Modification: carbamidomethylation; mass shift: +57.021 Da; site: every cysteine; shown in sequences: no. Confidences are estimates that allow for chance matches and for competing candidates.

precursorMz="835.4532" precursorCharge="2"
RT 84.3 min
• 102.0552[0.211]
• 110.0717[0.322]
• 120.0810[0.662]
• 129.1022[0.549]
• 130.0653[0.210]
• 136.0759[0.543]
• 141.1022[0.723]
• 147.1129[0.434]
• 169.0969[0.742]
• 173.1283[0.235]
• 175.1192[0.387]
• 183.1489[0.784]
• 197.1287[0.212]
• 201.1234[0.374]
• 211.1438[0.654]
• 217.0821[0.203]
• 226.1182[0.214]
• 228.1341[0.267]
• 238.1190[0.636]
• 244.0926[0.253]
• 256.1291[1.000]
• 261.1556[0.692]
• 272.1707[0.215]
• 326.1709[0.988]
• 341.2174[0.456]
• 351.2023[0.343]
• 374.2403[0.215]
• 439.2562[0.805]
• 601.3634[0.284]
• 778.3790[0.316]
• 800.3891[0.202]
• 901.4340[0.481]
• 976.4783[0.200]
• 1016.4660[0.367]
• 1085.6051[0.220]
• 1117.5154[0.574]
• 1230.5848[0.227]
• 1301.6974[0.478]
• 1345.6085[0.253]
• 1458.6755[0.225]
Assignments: 147.1129 [y1], 261.1556 [y2], 374.2403 [y3], 601.3634 [y5], 1301.6974 [y11], 169.0969 [b2], 256.1291 [b3], 129.1022 [y1-H2O], 238.1190 [b3-H2O], 351.2023 [b4-H2O], 141.1022 [a2], 228.1341 [a3], 341.2174 [internal LLN], 102.0552 [imm E]
Leading candidate: PASISEEELLNLINK (99%)
Molecular formula: C73H124N18O26 | Calculated mass: 1668.8934 Da | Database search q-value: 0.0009 | Measured neutral mass: 1668.892 Da

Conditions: Species of origin: Homo sapiens. Sample details: strain: VCaP; material: prostate cancer cell line. The protein sample was treated with trypsin for digestion. Mass spectrometer Q Exactive Plus, fragmentation HCD.